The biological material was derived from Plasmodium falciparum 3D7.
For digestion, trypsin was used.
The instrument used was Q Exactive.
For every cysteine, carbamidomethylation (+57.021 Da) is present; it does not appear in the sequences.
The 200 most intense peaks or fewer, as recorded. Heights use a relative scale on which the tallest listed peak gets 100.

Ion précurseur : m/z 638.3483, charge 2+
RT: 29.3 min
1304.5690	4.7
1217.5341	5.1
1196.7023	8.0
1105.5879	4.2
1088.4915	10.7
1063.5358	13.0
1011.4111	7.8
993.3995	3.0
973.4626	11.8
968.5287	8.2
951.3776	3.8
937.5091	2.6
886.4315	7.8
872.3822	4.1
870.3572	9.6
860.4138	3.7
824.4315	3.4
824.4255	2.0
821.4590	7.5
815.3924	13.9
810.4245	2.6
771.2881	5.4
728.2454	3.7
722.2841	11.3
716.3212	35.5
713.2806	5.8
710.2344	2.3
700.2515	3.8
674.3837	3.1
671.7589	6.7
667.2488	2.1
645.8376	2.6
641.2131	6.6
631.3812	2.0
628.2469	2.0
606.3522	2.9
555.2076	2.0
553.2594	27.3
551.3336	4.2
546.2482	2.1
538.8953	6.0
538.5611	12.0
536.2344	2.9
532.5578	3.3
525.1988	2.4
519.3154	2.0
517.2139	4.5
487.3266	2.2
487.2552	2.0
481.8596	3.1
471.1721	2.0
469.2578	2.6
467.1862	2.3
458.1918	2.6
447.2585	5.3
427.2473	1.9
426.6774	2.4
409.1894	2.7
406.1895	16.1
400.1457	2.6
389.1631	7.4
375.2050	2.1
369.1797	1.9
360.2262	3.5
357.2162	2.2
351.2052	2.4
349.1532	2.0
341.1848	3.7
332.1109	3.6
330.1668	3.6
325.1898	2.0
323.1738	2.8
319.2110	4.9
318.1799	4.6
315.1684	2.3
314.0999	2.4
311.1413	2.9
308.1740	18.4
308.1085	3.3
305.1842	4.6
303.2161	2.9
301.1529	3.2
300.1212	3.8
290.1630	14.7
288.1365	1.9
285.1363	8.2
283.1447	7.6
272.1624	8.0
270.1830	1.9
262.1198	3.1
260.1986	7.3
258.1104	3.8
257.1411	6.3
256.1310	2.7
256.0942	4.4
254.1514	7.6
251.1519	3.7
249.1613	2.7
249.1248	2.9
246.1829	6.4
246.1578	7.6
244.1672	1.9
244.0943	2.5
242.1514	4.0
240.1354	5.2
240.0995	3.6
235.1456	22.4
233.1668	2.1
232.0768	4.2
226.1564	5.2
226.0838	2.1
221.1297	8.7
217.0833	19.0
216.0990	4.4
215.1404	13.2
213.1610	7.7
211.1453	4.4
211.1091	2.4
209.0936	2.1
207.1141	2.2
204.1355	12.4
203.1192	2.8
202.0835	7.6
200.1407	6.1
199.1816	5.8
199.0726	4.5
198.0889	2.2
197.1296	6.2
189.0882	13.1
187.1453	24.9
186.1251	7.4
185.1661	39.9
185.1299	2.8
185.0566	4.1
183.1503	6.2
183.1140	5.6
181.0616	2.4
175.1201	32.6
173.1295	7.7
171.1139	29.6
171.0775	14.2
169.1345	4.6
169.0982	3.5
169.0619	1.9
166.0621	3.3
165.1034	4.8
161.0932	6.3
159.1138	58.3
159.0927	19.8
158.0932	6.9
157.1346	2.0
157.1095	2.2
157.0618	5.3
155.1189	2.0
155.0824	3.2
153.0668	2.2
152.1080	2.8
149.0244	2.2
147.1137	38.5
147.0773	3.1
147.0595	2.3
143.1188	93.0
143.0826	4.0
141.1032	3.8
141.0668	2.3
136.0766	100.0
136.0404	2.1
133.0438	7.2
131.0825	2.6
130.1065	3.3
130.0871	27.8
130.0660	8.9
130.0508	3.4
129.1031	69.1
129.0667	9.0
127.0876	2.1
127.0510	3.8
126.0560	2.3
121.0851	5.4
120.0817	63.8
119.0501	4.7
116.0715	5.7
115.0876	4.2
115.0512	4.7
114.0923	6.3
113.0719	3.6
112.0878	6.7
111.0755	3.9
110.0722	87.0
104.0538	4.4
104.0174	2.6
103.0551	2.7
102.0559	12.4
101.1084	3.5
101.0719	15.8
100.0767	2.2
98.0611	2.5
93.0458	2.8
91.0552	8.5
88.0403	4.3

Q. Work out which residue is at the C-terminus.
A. Lysine, symbol K.

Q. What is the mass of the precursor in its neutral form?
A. 1274.682 Da, the result of (m/z minus 1.00728) times 2.

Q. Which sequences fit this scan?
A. GIHFFNISNVK - 99%

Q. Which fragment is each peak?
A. 101.1084 (imm. K); 110.0722 (imm. H); 111.0755 (imm. H iso1); 120.0817 (imm. F); 121.0851 (imm. F iso1); 129.1031 (y1-H2O); 130.0871 (y1-NH3); 143.1188 (a2); 147.1137 (y1); 171.1139 (b2); 246.1829 (y2); 272.1624 (y5-NH3++); 283.1447 (int. SNV-H2O); 290.1630 (b3-H2O); 301.1529 (int. SNV); 308.1740 (b3); 315.1684 (int. NIS); 360.2262 (y3); 375.2050 (int. FNI); 409.1894 (int. FFN); 447.2585 (y4); 546.2482 (int. HFFN); 674.3837 (y6); 821.4590 (y7); 968.5287 (y8); 1105.5879 (y9)